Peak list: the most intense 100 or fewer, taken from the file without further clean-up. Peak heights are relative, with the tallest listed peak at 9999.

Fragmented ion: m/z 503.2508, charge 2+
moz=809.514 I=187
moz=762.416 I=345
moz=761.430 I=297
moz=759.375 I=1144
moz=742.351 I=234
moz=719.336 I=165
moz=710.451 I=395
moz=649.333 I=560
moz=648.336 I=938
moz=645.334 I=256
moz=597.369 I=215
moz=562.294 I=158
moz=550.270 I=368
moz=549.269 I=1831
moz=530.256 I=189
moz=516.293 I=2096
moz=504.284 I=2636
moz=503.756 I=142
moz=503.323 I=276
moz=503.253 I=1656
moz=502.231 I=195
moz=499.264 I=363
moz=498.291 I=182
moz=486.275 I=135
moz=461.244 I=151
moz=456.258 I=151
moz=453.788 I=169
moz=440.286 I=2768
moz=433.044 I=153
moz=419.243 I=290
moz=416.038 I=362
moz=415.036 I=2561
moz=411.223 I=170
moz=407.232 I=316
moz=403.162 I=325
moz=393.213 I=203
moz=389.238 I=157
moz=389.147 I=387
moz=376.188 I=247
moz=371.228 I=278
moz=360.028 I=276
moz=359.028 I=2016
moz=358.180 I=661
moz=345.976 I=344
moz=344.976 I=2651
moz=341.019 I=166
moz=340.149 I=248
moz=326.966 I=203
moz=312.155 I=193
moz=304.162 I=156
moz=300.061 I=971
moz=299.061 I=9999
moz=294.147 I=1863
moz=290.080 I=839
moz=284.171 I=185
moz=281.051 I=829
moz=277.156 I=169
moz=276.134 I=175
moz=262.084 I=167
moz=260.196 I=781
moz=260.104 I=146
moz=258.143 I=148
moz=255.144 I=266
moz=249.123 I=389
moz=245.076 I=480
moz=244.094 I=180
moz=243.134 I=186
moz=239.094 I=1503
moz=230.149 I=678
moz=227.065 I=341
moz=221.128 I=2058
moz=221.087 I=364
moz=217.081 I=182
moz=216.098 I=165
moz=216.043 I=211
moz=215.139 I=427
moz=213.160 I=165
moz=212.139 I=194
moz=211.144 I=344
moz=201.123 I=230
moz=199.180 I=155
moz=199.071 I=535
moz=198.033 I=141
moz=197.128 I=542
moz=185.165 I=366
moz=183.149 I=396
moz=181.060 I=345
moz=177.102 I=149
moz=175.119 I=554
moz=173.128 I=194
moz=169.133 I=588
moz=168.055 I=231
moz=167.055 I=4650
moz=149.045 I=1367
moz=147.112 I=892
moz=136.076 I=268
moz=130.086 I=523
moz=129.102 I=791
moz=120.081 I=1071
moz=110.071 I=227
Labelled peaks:
ion	m/z
y1	147.112
y2	260.196
y3	389.238
y4	549.269
y5	648.336
b2	245.076
y1-18	129.102
y1-17	130.086
y3-18	371.228
b2-18	227.065
b3-18	340.149
a2	217.081
y4 iso1	550.270
ID: EDLVC(cam)EIK [90%]
Modifications: carbamidomethylation on C5 | Intensity explained: 11%

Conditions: The protease used was trypsin. Which instrument and fragmentation? Q Exactive and HCD.